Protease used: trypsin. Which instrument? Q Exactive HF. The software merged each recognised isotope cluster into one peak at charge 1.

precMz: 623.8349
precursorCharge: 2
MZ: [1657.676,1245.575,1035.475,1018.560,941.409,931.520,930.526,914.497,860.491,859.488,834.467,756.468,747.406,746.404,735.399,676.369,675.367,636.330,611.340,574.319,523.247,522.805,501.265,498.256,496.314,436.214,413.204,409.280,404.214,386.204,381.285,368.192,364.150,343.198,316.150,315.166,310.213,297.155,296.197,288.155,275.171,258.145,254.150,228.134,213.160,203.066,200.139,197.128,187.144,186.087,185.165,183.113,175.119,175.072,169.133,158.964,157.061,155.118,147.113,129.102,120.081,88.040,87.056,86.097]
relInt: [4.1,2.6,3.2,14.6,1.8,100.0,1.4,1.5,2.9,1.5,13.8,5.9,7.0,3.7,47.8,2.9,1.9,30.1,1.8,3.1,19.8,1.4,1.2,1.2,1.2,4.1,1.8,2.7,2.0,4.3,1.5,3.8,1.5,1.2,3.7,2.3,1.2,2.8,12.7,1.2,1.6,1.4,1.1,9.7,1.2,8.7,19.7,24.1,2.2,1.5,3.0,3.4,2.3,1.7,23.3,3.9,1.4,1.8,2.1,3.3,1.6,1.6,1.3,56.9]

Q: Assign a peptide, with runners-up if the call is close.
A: SDIPVVLSSSSR
ID confidence: secure, 99%

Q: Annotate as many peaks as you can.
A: Imm-L/I at 86.097, Imm-D at 88.040, int PV-CO at 169.133, a2 at 175.072, y1 at 175.119, int VL-CO at 185.165, int PV at 197.128, b2 at 203.066, int VL at 213.160, a3 at 288.155, int PVV at 296.197, int IPV at 310.213, b3 at 316.150, int IPVV at 409.280, b4 at 413.204, y4 at 436.214, int PVVLS at 496.314, y10^2 at 522.805, y5 at 523.247, b6 at 611.340, y6 at 636.330, y7 at 735.399, y8 at 834.467, y9-NH3 at 914.497, y9 at 931.520